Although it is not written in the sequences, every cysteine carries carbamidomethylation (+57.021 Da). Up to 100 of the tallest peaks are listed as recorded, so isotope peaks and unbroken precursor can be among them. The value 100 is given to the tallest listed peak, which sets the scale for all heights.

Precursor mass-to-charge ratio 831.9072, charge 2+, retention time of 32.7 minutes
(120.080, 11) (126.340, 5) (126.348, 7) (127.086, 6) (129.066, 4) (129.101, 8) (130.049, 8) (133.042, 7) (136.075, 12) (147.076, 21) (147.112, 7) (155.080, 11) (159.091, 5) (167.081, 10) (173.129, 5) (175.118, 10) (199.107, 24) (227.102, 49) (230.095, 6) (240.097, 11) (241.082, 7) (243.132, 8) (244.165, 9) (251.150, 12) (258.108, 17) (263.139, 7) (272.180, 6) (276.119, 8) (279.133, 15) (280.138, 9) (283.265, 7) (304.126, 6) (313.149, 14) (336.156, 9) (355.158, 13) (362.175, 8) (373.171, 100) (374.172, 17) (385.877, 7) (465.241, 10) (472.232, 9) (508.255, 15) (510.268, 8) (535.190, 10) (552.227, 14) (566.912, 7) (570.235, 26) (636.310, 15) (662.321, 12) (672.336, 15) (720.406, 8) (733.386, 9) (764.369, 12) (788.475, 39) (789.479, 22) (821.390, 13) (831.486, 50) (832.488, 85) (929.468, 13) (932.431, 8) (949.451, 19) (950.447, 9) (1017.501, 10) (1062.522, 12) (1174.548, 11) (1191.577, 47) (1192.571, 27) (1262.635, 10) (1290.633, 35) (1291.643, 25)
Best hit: HLEQQQGQLEVPEQ - very high
Modifications: none
Formula: C70H111N21O26
Monoisotopic mass: 1661.8009 Da
Share of listed intensity explained: 48%
Bond coverage: 11 of 13
Source protein: Involucrin (IVL, P07476)
Species: Homo sapiens
Specificity: one end was not made by the enzyme
Peak annotations: 147.076 y(1)+; 276.119 y(2)+; 373.171 y(3)+; 251.150 b(2)+; 508.255 b(4)+; 636.310 b(5)+; 764.369 b(6)+; 821.390 b(7)+; 949.451 b(8)+; 1062.522 b(9)+; 1191.577 b(10)+; 1290.633 b(11)+; 129.066 y(1)-H2O+; 130.049 y(1)-NH3+; 258.108 y(2)-H2O+; 355.158 y(3)-H2O+; 932.431 b(8)-NH3+; 1174.548 b(10)-NH3+; 199.107 int. PE-CO; 227.102 int. PE; 243.132 int. LE; 374.172 y(3)+ isotope; 950.447 b(8)+ isotope; 1192.571 b(10)+ isotope; 1291.643 b(11)+ isotope

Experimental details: Taxonomy: Homo sapiens. The sample: material: saliva. Digestion was done with trypsin. MS/MS on Q Exactive, fragmentation by HCD.